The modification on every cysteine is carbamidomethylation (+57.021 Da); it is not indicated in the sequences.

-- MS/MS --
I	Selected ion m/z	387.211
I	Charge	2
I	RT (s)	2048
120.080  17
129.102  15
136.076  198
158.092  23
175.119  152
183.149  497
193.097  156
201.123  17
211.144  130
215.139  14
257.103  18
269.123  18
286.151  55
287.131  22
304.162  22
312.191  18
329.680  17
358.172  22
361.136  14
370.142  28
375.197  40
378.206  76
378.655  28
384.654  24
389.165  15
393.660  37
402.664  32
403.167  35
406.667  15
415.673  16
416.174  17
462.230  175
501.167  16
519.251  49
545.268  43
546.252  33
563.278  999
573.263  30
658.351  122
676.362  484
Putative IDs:
- PLTSAER: 50%
- PITSAER: 50%
Assigned peaks under the best match: 563.278 (y5); 183.149 (a2); 676.362 (y6); 462.230 (y4); 175.119 (y1); 211.144 (b2); 658.351 (y6-H2O); 378.206 (p-H2O^2); 286.151 (y2-H2O); 545.268 (y5-H2O); 375.197 (y3); 546.252 (y5-NH3); 158.092 (y1-NH3); 358.172 (y3-NH3); 304.162 (y2); 287.131 (y2-NH3); 312.191 (b3); 329.680 (y6-H2O^2); 389.165 (int(TSAE)); 215.139 (int(LT))

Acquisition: Origin (species): Homo sapiens. Fragmented by HCD.